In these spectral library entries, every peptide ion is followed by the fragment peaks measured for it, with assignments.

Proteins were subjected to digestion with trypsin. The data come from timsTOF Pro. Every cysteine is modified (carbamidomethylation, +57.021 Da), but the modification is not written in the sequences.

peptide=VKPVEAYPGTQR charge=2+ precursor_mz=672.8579
215.09	5	?
229.17	6	?
308.19	5	b3-NH3
326.16	9	int PVE
354.14	6	?
361.24	6	?
376.18	7	?
397.20	5	int PVEA
398.20	9	?
434.21	6	?
436.24	8	?
454.27	5	?
517.20	5	?
526.30	5	?
528.73	8	?
537.23	6	?
539.26	5	?
541.27	12	y5-NH3
553.71	5	?
558.15	6	?
558.29	55	y5
559.28	100	y10²⁺
559.75	5	?
560.28	41	?
560.30	5	?
561.27	9	?
564.24	5	?
580.78	7	?
585.78	5	?
587.77	5	?
592.19	6	?
596.26	6	?
610.29	5	?
623.33	23	y11²⁺
624.34	5	?
642.30	6	?
643.23	5	?
643.30	8	?
651.23	5	?
656.81	8	?
663.80	5	?
664.35	10	parent-NH3²⁺
674.83	6	?
675.27	7	?
695.14	7	?
712.34	5	?
721.35	18	?
721.36	6	y6
722.36	8	?
748.40	5	?
768.42	6	?
788.28	6	?
788.32	6	?
792.39	22	y7
897.38	5	?
912.46	5	?
919.38	5	?
921.43	45	y8
1020.50	22	y9
1021.57	6	?
1041.44	6	?
1117.51	5	?
1117.55	51	y10
1197.52	7	?
Reliability: almost certain

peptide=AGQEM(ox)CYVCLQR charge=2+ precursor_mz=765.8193
230.11	14	?
298.10	14	?
303.18	29	y2
315.08	14	?
344.14	17	?
416.26	19	y3
417.12	14	?
465.71	32	?
491.21	15	y7-NH3²⁺
515.17	14	?
516.16	33	b5-NH3
517.63	16	?
522.70	16	?
527.23	14	?
533.20	16	b5
539.80	27	?
549.75	15	?
550.22	15	?
576.29	88	y4
594.27	15	?
595.73	16	?
662.27	20	?
666.32	19	?
674.31	15	?
675.35	91	y5
675.39	15	?
678.35	15	?
680.06	20	?
683.80	21	?
692.78	19	y10-H2O²⁺
693.21	16	?
701.29	23	?
701.80	30	y10²⁺
702.28	15	?
709.33	16	?
709.84	16	?
712.81	20	?
725.32	17	?
725.80	16	?
726.31	21	?
729.31	15	?
733.83	35	?
756.35	16	?
756.87	15	?
757.31	29	parent-NH3²⁺
758.36	14	?
760.56	15	?
767.61	19	?
767.81	14	?
768.23	25	?
828.29	30	?
832.35	15	?
838.41	100	y6
955.35	14	b8
956.36	28	?
999.44	18	?
1000.46	16	?
1081.47	15	?
1147.48	16	?
1210.52	33	y9-CH4SO
1245.56	15	?
1274.53	18	y9
1275.53	18	y9 M+1
1611.12	16	?
Reliability: almost certain

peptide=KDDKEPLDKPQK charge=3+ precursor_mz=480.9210
275.17	14	y2
305.16	13	?
328.12	19	?
341.20	26	?
342.12	17	b3-NH3
342.22	12	?
343.91	17	?
348.46	14	?
355.18	15	?
372.22	75	y3
373.23	14	?
383.16	13	?
395.06	12	?
399.73	15	?
406.21	23	?
411.21	12	?
424.66	14	?
426.14	16	?
451.16	16	?
453.16	15	?
453.17	15	?
458.63	18	?
470.18	26	?
471.25	13	?
482.68	12	?
483.31	15	?
487.25	46	b4
488.19	69	int DDKE
500.31	63	y4
501.31	34	?
529.28	15	?
534.29	13	?
551.33	13	?
556.24	15	?
556.25	15	?
566.30	15	?
568.28	15	?
569.33	17	?
572.29	16	?
573.28	15	?
581.26	14	?
581.28	15	?
582.79	33	?
588.29	16	a5
599.28	22	?
615.34	100	y5
616.30	15	b5
617.30	34	?
618.32	14	?
628.18	14	?
648.33	30	y11-NH3²⁺
661.35	13	?
694.39	14	?
695.33	14	b6-H2O
697.38	21	?
705.38	19	?
728.42	35	y6
772.31	16	?
774.31	15	?
801.29	12	?
808.39	20	?
808.40	15	b7-H2O
825.47	87	y7
923.48	14	?
Reliability: almost certain

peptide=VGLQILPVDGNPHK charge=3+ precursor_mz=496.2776
270.00	7	?
270.19	13	b3
292.60	8	?
295.14	7	?
299.17	8	int GLQ
312.15	7	int PVD
320.62	8	?
342.89	7	?
354.22	7	?
356.23	8	?
356.26	7	?
366.13	8	?
367.23	8	?
367.80	15	?
370.24	10	?
381.22	49	y3
382.19	7	?
387.67	7	?
403.71	8	?
412.36	7	?
413.08	11	?
428.17	22	?
441.75	9	?
441.80	91	?
442.80	100	?
443.79	11	?
473.17	7	?
474.18	7	?
481.26	8	?
483.21	13	int PVDGN
486.73	13	?
492.15	7	?
502.18	7	?
509.30	7	?
511.32	13	b5
520.20	8	?
534.28	7	?
535.26	8	y5-NH3
535.28	8	?
537.15	9	?
538.24	7	?
539.22	10	?
552.28	68	y5
553.32	7	?
554.35	8	?
581.38	17	?
588.21	8	?
621.18	8	?
624.40	24	b6
663.34	7	?
667.31	83	y6
668.29	7	?
674.19	7	?
680.27	7	?
722.45	7	?
731.15	8	?
738.28	8	?
748.31	9	?
766.38	26	y7
786.35	9	?
846.38	7	?
857.40	7	?
863.43	95	y8
976.52	11	y9
Reliability: almost certain

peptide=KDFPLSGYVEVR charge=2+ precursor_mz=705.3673
274.18	19	y2
295.18	10	?
346.15	11	?
358.21	9	?
368.17	12	?
369.21	11	?
373.17	23	?
391.19	17	b3
391.80	11	?
421.10	11	?
467.73	13	?
481.25	15	?
483.22	13	?
484.24	16	?
502.29	15	y4
510.28	13	y9²⁺
531.22	10	?
536.66	11	?
564.66	11	?
573.62	12	?
574.80	10	y10-H2O²⁺
576.21	11	?
582.75	20	?
583.81	23	y10²⁺
584.32	10	?
585.32	21	?
585.54	10	?
607.27	19	?
628.80	12	?
632.31	10	y11-H2O²⁺
638.27	10	?
642.37	13	?
646.82	13	?
674.20	13	?
683.74	10	?
683.81	13	?
687.36	11	?
688.89	13	?
696.37	14	parent-H2O²⁺
696.86	52	parent-NH3²⁺
697.38	22	?
698.33	15	?
698.39	11	?
753.38	18	?
758.37	12	?
808.38	10	?
809.41	56	y7
853.43	10	?
922.49	19	y8
930.53	15	?
1006.54	12	?
1019.55	55	y9
1020.55	100	?
1022.54	28	?
1126.53	10	?
1139.55	11	?
1164.50	16	?
1167.61	16	?
1167.64	14	?
1168.63	13	?
1170.68	13	?
1281.64	28	y11
1283.66	12	?
1297.58	10	?
Reliability: almost certain